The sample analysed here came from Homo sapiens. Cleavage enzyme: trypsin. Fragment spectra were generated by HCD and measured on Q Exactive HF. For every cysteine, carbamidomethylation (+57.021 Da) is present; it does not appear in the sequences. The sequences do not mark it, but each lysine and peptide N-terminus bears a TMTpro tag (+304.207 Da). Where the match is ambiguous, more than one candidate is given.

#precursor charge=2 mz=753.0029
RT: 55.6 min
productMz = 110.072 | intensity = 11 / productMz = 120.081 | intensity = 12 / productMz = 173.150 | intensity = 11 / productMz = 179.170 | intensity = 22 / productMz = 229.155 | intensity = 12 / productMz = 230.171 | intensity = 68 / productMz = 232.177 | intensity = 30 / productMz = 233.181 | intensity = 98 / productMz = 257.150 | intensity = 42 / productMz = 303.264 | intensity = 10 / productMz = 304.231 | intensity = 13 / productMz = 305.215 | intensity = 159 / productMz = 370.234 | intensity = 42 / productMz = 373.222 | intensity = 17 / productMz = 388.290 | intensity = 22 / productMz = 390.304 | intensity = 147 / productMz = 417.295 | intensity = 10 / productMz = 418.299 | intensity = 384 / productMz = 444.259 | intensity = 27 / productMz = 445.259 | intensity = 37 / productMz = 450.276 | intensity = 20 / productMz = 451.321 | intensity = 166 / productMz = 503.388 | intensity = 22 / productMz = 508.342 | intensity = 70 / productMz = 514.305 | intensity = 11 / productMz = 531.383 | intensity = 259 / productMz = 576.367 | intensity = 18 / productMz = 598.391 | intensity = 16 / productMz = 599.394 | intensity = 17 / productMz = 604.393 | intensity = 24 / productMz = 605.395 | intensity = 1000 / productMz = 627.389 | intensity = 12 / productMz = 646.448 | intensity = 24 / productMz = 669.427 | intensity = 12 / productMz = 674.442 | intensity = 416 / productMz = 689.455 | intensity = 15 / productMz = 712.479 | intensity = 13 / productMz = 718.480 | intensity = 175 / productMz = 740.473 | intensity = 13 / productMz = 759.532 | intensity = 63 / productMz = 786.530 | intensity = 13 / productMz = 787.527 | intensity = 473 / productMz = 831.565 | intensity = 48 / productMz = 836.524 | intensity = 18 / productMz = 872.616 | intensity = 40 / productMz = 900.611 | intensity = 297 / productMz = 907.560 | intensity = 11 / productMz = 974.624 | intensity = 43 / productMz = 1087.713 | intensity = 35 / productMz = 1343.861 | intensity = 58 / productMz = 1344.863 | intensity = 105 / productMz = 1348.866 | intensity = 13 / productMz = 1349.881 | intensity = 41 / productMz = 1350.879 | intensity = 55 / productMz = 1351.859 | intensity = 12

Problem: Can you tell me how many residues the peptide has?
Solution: It contains 8 residues.

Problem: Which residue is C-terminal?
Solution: Lysine, i.e. K.

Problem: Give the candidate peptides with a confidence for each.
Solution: LLE(+14.02)LLPGK
Match confidence: probable, 90%

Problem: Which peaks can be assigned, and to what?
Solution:
- 451.32: y(1)
- 508.34: y(2)
- 605.40: y(3)
- 718.48: y(4)
- 831.57: y(5)
- 974.62: y(6)
- 1087.71: y(7)
- 418.30: b(1)
- 531.38: b(2)
- 674.44: b(3)
- 787.53: b(4)
- 900.61: b(5)
- 390.30: a(1)
- 503.39: a(2)
- 646.45: a(3)
- 759.53: a(4)
- 872.62: a(5)
- 229.16: internal LE(+14.02)-CO
- 257.15: internal LE(+14.02)
- 370.23: internal LE(+14.02)L
- 305.22: cleaved tag

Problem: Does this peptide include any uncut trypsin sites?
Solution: Zero.

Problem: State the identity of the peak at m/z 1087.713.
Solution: It is y(7) at m/z 1087.713: the last 7 residues (LELLPGK), charge 1+.